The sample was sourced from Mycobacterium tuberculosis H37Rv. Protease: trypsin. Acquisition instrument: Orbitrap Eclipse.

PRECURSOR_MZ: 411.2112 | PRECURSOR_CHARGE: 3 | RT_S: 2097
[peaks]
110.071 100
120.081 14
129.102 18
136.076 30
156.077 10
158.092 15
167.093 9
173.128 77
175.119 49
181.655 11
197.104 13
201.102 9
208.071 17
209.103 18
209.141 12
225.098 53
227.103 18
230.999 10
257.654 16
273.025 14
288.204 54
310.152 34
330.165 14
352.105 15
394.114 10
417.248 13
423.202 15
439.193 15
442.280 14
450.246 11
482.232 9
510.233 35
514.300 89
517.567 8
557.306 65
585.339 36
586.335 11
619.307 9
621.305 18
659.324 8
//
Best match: SHVDAHAPELR (99%)
Theoretical neutral mass: 1230.6105 Da; Precursor error: +1.0 ppm; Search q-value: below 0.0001; From protein: Uncharacterized protein Rv1509 (Rv1509, P9WLW3); Species: Mycobacterium tuberculosis; Precursor neutral mass: 1230.612 Da; Residues the ladder does not order: S1-H2, V3-D4
Fragment matches: {"H immonium": 110.071, "y4": 514.300, "y2": 288.204, "b2": 225.098, "y1": 175.119, "y5": 585.339, "b5": 510.233, "internal PE": 227.103, "internal AH": 209.103, "y4++": 257.654, "internal HVDA": 423.202, "b4": 439.193, "y1-NH3": 158.092, "y3": 417.248, "a2": 197.104}